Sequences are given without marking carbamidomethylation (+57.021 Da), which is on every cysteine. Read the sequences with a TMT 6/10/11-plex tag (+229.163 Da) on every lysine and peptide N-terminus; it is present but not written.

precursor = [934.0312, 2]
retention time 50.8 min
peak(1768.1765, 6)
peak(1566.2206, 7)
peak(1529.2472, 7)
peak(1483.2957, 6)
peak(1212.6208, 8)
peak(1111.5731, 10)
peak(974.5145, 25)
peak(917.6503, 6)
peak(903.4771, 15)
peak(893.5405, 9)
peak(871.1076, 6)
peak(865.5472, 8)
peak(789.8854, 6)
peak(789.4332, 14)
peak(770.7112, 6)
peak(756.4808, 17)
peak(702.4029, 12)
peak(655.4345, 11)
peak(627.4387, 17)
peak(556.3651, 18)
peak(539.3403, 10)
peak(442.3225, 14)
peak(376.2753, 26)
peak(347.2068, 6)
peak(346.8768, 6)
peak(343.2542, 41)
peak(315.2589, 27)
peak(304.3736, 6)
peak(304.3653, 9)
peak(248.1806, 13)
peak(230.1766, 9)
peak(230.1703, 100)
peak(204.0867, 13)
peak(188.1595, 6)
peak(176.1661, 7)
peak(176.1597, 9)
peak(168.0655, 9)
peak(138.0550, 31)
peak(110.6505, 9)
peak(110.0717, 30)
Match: IVGGVTHANSYYK
Certainty: 0.99
PTMs: only the fixed ones
Formula: C80[13C]8H137N19[15N]2O23
Theoretical neutral mass: 1866.0405 Da
Precursor error: +3.9 ppm
Explained intensity: 69%
Bond coverage: 11 of 12
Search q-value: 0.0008
Protein match: Trimeric intracellular cation channel type B (TMEM38B, Q9NVV0)
Location: 126-138
Order not fixed by the main ion series: none
Matched peaks:
230.1703  tag ion
343.2542  b(1)
110.0717  immonium H
315.2589  a(1)
376.2753  y(1)
974.5145  y(6)
556.3651  b(4)
756.4808  b(6)
627.4387  a(5)
903.4771  y(5)
789.4332  y(4)
442.3225  b(2)
702.4029  y(3)
655.4345  b(5)
539.3403  y(2)
1111.5731  y(7)
893.5405  b(7)
865.5472  a(7)
1212.6208  y(8)

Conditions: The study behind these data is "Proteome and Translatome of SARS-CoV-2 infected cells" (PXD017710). The sample is from Homo sapiens. Sample details: run type: fraction series; material: cells; fraction: 8. The protease used was trypsin. The instrument in this experiment was Q Exactive HF; ions were fragmented by HCD.